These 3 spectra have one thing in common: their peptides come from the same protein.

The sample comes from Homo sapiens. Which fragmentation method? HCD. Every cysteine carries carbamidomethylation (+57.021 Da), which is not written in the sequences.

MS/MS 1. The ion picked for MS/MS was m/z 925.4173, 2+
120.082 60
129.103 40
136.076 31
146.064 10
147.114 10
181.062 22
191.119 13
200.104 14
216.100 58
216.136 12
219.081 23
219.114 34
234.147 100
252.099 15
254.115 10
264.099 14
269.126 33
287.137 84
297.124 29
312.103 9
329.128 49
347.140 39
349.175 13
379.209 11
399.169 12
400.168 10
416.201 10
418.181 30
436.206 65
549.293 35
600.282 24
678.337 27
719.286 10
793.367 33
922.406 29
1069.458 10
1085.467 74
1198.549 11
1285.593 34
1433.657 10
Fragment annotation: 120.082 is immonium F, 129.103 is y1-18, 136.076 is immonium Y, 147.114 is y1, 191.119 is internal AF-28, 200.104 is internal QA, 216.100 is internal SQ, 216.136 is y2-18, 219.081 is b2, 219.114 is internal AF, 234.147 is y2, 269.126 is internal SQA-18, 287.137 is internal SQA, 329.128 is b3-18, 347.140 is b3, 349.175 is y3, 400.168 is b4-18, 418.181 is b4, 436.206 is y4, 549.293 is y5, 678.337 is y6, 793.367 is y7, 922.406 is y8, 1085.467 is y9, 1198.549 is y10, 1285.593 is y11
Match: MSQAFSLYEDEISDSK
Certainty: 0.99

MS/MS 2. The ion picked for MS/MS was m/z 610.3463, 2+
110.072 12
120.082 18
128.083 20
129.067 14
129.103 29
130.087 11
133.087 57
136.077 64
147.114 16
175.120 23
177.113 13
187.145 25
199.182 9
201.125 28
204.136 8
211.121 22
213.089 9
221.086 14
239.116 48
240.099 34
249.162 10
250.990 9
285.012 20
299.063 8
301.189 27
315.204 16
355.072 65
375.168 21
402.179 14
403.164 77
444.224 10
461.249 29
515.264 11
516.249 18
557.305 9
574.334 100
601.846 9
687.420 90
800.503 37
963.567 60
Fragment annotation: 136.077 is immonium Y, 175.120 is y1, 239.116 is b2-18, 240.099 is b2-17, 402.179 is b3-18, 403.164 is b3-17, 444.224 is y4-17, 461.249 is y4, 515.264 is b4-18, 516.249 is b4-17, 557.305 is y5-17, 574.334 is y5, 687.420 is y6, 800.503 is y7, 963.567 is y8
Match: QQYLILNTAR
Certainty: 0.99

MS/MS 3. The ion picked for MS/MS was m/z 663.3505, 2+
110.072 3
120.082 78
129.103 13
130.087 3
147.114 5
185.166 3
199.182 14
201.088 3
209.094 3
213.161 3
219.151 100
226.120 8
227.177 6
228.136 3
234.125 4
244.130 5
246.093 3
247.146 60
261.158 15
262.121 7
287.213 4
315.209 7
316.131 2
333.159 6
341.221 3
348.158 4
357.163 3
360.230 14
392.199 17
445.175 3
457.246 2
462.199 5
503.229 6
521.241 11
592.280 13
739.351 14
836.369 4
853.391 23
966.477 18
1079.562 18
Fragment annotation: 120.082 is immonium F, 129.103 is y1-18, 130.087 is y1-17, 147.114 is y1, 185.166 is internal VL-28, 199.182 is internal LL-28, 201.088 is internal AE, 213.161 is internal VL, 219.151 is a2, 227.177 is internal LL, 228.136 is internal LN, 234.125 is internal NF-28, 244.130 is y2-17, 246.093 is internal MN, 247.146 is b2, 261.158 is y2, 262.121 is internal NF, 333.159 is internal NFA, 341.221 is internal LLN, 348.158 is internal FAE, 360.230 is b3, 392.199 is y3, 462.199 is internal NFAE, 503.229 is y4-18, 521.241 is y4, 592.280 is y5, 739.351 is y6, 836.369 is y7-17, 853.391 is y7, 966.477 is y8, 1079.562 is y9
Match: FVLLNFAEMNK
Certainty: 0.99

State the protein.
Vacuolar protein sorting-associated protein 35 (VPS35, Q96QK1).

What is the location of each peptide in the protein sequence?
FVLLNFAEMNK (182-192), QQYLILNTAR (505-514), MSQAFSLYEDEISDSK (607-622).

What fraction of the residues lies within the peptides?
37 out of 796 residues (5%).